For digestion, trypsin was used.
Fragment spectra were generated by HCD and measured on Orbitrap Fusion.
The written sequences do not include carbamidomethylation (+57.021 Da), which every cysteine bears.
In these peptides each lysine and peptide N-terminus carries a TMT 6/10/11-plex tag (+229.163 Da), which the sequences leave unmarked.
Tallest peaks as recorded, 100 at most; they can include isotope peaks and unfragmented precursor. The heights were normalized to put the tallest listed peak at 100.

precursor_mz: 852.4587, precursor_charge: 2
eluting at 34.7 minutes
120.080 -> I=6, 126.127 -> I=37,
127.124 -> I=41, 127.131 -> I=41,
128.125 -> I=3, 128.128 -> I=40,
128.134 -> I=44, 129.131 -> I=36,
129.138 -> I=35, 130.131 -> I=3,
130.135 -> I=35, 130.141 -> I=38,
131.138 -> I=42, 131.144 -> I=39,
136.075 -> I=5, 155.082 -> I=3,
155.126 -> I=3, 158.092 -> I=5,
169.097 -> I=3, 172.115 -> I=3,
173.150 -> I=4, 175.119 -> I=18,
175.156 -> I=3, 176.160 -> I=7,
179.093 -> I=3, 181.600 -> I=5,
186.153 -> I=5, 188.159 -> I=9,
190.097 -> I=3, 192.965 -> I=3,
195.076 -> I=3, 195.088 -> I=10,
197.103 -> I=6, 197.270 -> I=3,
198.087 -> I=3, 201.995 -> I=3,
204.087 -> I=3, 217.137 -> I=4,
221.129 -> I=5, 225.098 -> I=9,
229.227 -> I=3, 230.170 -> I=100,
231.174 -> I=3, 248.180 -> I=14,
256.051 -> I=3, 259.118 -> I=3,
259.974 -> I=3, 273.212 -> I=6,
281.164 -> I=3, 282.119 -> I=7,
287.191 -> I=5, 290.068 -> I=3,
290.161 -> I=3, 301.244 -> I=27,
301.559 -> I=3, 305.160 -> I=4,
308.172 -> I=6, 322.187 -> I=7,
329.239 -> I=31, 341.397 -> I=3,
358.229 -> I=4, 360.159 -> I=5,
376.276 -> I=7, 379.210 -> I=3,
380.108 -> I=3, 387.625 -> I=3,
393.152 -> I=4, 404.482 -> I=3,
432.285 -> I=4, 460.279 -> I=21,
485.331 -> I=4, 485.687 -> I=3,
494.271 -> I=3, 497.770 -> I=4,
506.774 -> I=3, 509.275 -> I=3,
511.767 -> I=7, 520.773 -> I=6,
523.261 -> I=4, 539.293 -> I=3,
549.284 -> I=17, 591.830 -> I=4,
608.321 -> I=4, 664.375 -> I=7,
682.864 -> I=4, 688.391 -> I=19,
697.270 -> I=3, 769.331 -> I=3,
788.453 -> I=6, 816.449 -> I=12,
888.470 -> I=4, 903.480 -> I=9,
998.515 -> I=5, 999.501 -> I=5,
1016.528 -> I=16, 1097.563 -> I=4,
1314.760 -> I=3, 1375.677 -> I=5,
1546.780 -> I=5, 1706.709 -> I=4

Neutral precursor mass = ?
The calculation (m/z − 1.00728) × 2 returns 1702.903 Da.

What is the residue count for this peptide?
Peptide length = 13 residues.

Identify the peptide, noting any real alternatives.
  VMLDQSHGLATFR	confident, 99%

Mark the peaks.
120.080 -> Imm-F, 126.127 -> tag reporter, 127.124 -> tag reporter, 127.131 -> tag reporter, 128.125 -> tag reporter, 128.128 -> tag reporter, 128.134 -> tag reporter, 129.131 -> tag reporter, 129.138 -> tag reporter, 130.131 -> tag reporter, 130.135 -> tag reporter, 130.141 -> tag reporter, 131.138 -> tag reporter, 131.144 -> tag reporter, 158.092 -> y1-NH3+, 175.119 -> y1+, 230.170 -> whole tag, 231.174 -> whole tag isotope, 282.119 -> internal-SHG, 301.244 -> a1+, 305.160 -> y2-NH3+, 308.172 -> internal-HGL, 322.187 -> y2+, 329.239 -> b1+, 360.159 -> internal-MLD, 379.210 -> internal-HGLA, 432.285 -> a2+, 460.279 -> b2+, 494.271 -> y4+, 511.767 -> b7-H2O++, 520.773 -> b7++, 549.284 -> b8++, 664.375 -> y6+, 682.864 -> b11-H2O++, 688.391 -> b4+, 788.453 -> a5+, 816.449 -> b5+, 888.470 -> y8+, 903.480 -> b6+, 998.515 -> y9-H2O+, 999.501 -> y9-NH3+, 1016.528 -> y9+, 1097.563 -> b8+, 1375.677 -> y12+